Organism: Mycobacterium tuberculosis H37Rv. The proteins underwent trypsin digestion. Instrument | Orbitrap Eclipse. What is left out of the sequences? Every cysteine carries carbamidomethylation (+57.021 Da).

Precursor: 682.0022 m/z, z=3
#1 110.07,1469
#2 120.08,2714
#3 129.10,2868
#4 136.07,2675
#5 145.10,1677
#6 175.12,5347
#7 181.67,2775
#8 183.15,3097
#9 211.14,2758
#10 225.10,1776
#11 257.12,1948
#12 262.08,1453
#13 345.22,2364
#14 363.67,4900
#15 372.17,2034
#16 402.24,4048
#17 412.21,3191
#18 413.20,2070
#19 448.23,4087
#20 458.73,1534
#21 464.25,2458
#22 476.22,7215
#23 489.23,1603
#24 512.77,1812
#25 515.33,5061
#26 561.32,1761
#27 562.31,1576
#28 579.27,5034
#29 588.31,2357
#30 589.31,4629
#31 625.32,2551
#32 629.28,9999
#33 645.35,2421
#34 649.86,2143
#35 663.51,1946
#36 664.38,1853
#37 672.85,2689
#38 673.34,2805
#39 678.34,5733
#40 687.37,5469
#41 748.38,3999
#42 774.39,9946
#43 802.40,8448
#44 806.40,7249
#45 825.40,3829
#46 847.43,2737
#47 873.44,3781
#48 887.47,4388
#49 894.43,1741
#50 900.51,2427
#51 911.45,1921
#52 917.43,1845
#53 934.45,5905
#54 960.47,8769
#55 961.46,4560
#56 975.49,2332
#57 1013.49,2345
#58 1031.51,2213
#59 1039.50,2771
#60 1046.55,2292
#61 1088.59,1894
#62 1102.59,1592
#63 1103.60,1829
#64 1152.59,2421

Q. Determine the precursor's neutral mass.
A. Neutral mass = 3 × (m/z − 1.00728) = 2042.985 Da.

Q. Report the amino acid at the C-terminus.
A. Arginine (R).

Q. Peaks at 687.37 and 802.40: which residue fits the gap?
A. Taking the difference yields 115.03, in agreement with aspartate (D), residue mass 115.03.

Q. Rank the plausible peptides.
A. SHFWAPVSTASADGDGIAVR (confidence 0.99)

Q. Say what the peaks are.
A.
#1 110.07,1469 imm. H
#2 120.08,2714 imm. F
#3 129.10,2868 ?
#4 136.07,2675 ?
#5 145.10,1677 ?
#6 175.12,5347 y1
#7 181.67,2775 ?
#8 183.15,3097 ?
#9 211.14,2758 ?
#10 225.10,1776 b2
#11 257.12,1948 ?
#12 262.08,1453 ?
#13 345.22,2364 y3
#14 363.67,4900 b6^2
#15 372.17,2034 b3
#16 402.24,4048 ?
#17 412.21,3191 ?
#18 413.20,2070 b7^2
#19 448.23,4087 ?
#20 458.73,1534 ?
#21 464.25,2458 ?
#22 476.22,7215 ?
#23 489.23,1603 ?
#24 512.77,1812 ?
#25 515.33,5061 y5
#26 561.32,1761 ?
#27 562.31,1576 ?
#28 579.27,5034 ?
#29 588.31,2357 ?
#30 589.31,4629 ?
#31 625.32,2551 ?
#32 629.28,9999 b5
#33 645.35,2421 ?
#34 649.86,2143 ?
#35 663.51,1946 ?
#36 664.38,1853 ?
#37 672.85,2689 ?
#38 673.34,2805 ?
#39 678.34,5733 ?
#40 687.37,5469 y7
#41 748.38,3999 ?
#42 774.39,9946 ?
#43 802.40,8448 y8
#44 806.40,7249 ?
#45 825.40,3829 b7
#46 847.43,2737 ?
#47 873.44,3781 y9
#48 887.47,4388 ?
#49 894.43,1741 b8-18
#50 900.51,2427 ?
#51 911.45,1921 ?
#52 917.43,1845 ?
#53 934.45,5905 ?
#54 960.47,8769 y10
#55 961.46,4560 ?
#56 975.49,2332 ?
#57 1013.49,2345 b9
#58 1031.51,2213 y11
#59 1039.50,2771 ?
#60 1046.55,2292 ?
#61 1088.59,1894 ?
#62 1102.59,1592 ?
#63 1103.60,1829 ?
#64 1152.59,2421 ?

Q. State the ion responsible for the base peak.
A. For m/z 629.28, the assignment is b5: the first 5 residues (SHFWA), charge 1+.

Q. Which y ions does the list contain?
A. y1, y3, y5, y7, y8, y9, y10 and y11.